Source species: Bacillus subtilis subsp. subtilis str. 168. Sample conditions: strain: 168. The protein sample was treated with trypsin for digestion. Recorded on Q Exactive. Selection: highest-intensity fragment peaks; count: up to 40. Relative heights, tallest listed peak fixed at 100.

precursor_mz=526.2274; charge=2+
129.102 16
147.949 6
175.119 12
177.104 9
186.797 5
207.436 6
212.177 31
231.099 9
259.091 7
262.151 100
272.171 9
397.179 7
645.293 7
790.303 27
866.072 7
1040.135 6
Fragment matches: 175.119: y1 +R, 262.151: y2 +S, 259.091: b2 +EE, 790.303: b6, 645.293: y5-NH3, 231.099: a2
What it could be:
* EEMERDSR: 90%
Mass error: +0.2 ppm
Backbone bonds with an ion: 3 of 7
From protein: 2-oxoisovalerate dehydrogenase subunit beta (bfmBAB, P37941)
Location: 16-23
Taxon: Bacillus subtilis
Observed mass: 1050.440 Da
Residues whose order the peaks leave open: M3-D6